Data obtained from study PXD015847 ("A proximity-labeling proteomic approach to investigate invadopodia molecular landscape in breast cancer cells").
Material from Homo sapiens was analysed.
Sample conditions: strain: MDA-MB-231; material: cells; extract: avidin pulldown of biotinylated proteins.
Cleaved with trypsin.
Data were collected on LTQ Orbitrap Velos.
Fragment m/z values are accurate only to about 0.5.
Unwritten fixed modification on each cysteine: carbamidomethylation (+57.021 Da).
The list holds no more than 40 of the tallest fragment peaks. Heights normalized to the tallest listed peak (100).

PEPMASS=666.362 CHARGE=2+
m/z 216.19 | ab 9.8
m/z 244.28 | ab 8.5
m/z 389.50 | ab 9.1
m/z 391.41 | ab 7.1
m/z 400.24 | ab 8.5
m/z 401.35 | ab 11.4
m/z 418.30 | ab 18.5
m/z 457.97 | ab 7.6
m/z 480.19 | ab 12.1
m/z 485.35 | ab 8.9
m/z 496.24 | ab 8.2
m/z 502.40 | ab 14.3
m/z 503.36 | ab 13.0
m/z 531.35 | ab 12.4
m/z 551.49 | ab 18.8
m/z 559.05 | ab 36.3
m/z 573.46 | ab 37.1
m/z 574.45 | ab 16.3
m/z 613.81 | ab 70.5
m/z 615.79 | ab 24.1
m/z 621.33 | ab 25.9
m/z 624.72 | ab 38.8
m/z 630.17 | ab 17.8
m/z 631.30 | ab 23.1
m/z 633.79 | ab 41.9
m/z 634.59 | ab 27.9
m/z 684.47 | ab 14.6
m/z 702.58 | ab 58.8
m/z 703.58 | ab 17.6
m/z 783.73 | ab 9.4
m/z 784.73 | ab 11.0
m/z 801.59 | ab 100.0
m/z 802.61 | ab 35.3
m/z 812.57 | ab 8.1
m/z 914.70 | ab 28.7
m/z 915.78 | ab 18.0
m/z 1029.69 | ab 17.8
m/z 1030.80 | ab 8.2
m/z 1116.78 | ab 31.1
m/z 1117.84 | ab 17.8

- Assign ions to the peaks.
  y4: 502.40
y5 +A: 573.46
y6 +E: 702.58
y7 +V: 801.59
y8 +I: 914.70
y8++: 457.97
y9 +D: 1029.69
y10 +S: 1116.78
y10++: 559.05
b2 +TN: 216.19
b4 +SD: 418.30
b5 +I: 531.35
y4-NH3: 485.35
y6-H2O: 684.47
b4-H2O: 400.24
y7++ or b4-NH3: 401.35
y5 isotope: 574.45
y6 isotope: 703.58
y7 isotope: 802.61
y8 isotope: 915.78
y9 isotope: 1030.80
y10 isotope: 1117.84

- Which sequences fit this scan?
  TNSDIVEALNKK
Conf.: 0.99

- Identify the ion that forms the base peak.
  What appears at m/z 801.59 is y7, namely the last 7 residues (VEALNKK), charge 1+.

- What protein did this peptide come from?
  Myocyte-specific enhancer factor 2A (MEF2A, Q02078), residues 80 to 91.